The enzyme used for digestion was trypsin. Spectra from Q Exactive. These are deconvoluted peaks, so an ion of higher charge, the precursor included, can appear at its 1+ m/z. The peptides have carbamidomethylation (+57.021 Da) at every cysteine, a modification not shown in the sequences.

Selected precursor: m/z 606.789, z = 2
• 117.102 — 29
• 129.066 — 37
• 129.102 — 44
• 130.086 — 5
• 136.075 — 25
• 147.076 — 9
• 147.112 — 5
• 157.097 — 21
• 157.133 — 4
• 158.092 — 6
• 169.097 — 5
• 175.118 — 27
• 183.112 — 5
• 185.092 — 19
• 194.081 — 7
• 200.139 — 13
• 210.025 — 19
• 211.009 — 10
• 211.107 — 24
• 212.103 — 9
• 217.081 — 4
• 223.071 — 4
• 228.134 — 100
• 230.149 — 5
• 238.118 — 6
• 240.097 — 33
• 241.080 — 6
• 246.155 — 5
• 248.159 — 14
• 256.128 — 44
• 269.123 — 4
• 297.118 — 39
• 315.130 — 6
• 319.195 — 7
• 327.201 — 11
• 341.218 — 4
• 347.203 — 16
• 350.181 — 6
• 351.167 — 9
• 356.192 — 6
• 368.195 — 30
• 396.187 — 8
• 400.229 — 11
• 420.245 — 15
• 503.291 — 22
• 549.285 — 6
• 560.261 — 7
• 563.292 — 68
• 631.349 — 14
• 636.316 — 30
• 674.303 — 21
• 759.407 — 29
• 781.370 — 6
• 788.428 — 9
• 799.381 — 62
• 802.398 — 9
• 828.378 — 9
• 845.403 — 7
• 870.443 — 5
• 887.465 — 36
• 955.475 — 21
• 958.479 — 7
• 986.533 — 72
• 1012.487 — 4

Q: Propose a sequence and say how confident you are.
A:
1. EQGVYSETATK (0.99)

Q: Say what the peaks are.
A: y1 at 147.112; y2 at 248.159; y3 at 319.195; y4 at 420.245; y5 at 549.285; y6 at 636.316; y7 at 799.381; y9 at 955.475; b3 at 315.130; y1-H2O at 129.102; y1-NH3 at 130.086; y2-H2O at 230.149; y7-H2O at 781.370; b2-H2O at 240.097; b2-NH3 at 241.080; b3-H2O at 297.118; b4-H2O at 396.187; immonium Y at 136.075

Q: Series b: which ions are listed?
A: b3.

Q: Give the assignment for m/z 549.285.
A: At m/z 549.285 the ion is y5, which denotes the last 5 residues (ETATK), charge 1+.

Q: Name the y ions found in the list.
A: y1, y2, y3, y4, y5, y6, y7 and y9.

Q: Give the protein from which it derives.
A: Serine/threonine-protein kinase B (Synpcc7942_1294, Q31NP5), residues 131 to 141 (not unique: other genes encoding it, 1).